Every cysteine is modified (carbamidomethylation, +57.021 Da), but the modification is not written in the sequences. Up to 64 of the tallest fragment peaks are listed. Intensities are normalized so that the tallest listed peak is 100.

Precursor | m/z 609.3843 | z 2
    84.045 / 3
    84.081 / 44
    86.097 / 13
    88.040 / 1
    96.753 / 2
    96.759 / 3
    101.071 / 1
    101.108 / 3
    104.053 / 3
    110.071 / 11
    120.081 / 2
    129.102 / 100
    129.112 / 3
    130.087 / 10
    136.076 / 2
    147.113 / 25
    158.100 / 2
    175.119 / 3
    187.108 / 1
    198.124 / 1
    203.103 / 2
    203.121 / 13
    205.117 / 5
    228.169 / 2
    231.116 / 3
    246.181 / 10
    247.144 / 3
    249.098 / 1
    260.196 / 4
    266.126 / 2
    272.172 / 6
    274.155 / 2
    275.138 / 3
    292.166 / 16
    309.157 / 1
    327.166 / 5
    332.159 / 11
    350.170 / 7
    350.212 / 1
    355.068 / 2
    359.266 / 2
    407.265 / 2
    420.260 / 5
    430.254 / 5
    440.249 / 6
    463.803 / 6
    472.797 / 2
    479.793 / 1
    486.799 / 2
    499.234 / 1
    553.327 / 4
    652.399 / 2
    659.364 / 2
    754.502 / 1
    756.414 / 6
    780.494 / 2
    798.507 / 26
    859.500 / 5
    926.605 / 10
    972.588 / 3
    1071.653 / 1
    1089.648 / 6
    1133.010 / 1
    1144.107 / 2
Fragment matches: 84.045 is immonium Q-NH3, 84.081 is immonium K-NH3, 86.097 is immonium L/I, 101.071 is immonium Q, 101.108 is a1, 129.102 is y1-H2O, 130.087 is y1-NH3, 136.076 is immonium Y, 147.113 is y1, 228.169 is y2-H2O, 246.181 is y2, 274.155 is b2-H2O, 275.138 is b2-NH3, 292.166 is b2, 309.157 is PTQ-H2O internal, 327.166 is PTQ internal, 359.266 is y3, 420.260 is b3, 430.254 is b7++, 440.249 is PTQI internal, 463.803 is y8++, 486.799 is b8++, 652.399 is PTQIIV internal, 780.494 is y7-H2O, 798.507 is y7, 859.500 is b7, 926.605 is y8, 972.588 is b8, 1071.653 is b9
Candidate sequences:
* KYKPTQIIVK (very strong)
Calculated mass: 1216.7543 Da
Share of listed intensity explained: 72%
Bond coverage: 5 of 9
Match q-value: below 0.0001
Neutral mass: 1216.754 Da
Order not shown by the fragments: K1-Y2, P4-I7

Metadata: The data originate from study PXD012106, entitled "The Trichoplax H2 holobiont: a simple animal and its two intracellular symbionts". Source species: Trichoplax sp. H2. Conditions of this sample: material: whole animals. Protease used: trypsin. Acquisition: HCD on Q Exactive.